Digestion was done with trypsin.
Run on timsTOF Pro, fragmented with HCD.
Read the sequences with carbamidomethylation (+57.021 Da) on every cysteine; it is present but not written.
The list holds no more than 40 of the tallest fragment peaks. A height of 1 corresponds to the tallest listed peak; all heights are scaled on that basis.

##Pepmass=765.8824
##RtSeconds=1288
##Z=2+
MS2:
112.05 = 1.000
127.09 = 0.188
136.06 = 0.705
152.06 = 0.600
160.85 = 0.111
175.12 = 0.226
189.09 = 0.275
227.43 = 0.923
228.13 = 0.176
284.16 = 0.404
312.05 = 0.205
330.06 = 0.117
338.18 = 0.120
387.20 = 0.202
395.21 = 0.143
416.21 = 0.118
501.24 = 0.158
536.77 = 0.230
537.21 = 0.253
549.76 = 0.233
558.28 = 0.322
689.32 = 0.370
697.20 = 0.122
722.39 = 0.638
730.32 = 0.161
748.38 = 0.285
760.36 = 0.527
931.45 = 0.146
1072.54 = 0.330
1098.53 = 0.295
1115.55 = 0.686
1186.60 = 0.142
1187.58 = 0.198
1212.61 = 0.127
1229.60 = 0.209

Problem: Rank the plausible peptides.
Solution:
#1 STINPSK[Carbamyl]ASTNPDR, probability 90%

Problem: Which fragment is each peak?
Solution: 175.12 (y1) | 189.09 (b2) | 284.16 (b3-H2O) | 387.20 (y3) | 416.21 (b4) | 501.24 (y4) | 549.76 (y10-NH3++) | 558.28 (y10++) | 689.32 (y6) | 760.36 (y7) | 931.45 (y8) | 1098.53 (y10-NH3) | 1115.55 (y10) | 1229.60 (y11)

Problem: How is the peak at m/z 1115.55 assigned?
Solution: m/z 1115.55: y10, the last 10 residues (PSKASTNPDR), charge 1+.

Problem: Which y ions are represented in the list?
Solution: y1, y3, y4, y6, y7, y8, y10 and y11.